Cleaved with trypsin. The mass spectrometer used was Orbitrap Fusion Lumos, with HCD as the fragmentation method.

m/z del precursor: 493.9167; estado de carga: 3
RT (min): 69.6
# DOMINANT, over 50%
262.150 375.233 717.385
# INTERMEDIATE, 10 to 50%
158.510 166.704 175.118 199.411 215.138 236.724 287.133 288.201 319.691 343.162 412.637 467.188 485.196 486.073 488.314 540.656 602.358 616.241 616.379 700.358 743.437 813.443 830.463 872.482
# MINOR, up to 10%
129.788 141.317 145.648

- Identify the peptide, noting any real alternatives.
  ETGQSFLDNILSR
ID confidence: 99%

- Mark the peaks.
  175.118 y(1), 262.150 y(2), 375.233 y(3), 488.314 y(4), 602.358 y(5), 717.385 y(6), 830.463 y(7), 700.358 y(6)-NH3, 813.443 y(7)-NH3, 485.196 b(5)-H2O, 287.133 internal-TGQ, 343.162 internal-LDN